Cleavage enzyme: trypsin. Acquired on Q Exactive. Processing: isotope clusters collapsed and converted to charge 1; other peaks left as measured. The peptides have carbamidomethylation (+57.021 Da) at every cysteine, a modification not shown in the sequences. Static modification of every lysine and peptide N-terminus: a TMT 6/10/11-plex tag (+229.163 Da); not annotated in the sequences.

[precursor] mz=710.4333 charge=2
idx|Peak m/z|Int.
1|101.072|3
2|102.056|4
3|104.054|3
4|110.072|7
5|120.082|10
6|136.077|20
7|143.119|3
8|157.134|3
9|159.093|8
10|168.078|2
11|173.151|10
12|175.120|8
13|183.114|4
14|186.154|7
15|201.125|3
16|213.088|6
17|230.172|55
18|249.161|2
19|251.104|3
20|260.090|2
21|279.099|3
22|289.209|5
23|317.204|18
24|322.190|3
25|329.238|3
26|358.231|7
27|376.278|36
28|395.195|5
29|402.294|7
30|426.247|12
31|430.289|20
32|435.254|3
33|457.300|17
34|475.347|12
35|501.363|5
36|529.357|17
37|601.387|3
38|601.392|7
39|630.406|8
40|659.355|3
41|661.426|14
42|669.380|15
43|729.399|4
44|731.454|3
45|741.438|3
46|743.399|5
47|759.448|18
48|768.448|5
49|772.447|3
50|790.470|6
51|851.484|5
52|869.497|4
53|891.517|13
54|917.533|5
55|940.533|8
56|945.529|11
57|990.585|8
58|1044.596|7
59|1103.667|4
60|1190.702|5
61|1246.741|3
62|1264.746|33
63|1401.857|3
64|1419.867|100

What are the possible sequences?
SLVTEWVK
Confidence: 99%

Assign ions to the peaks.
m/z 1419.867: precursor+
m/z 230.172: intact tag
m/z 376.278: y1+
m/z 430.289: b2+
m/z 317.204: b1+
m/z 759.448: b5+
m/z 529.357: b3+
m/z 661.426: y3+
m/z 891.517: y5+
m/z 475.347: y2+
m/z 945.529: b6+
m/z 990.585: y6+
m/z 630.406: b4+
m/z 159.093: immonium W
m/z 402.294: a2+
m/z 1044.596: b7+
m/z 790.470: y4+
m/z 289.209: a1+
m/z 501.363: a3+
m/z 917.533: a6+
m/z 102.056: immonium E
m/z 1103.667: y7+
m/z 731.454: a5+
m/z 741.438: b5-H2O+

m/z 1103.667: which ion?
You are looking at y7+ at m/z 1103.667, which corresponds to the last 7 residues (LVTEWVK), charge 1+.

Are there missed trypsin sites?
Zero.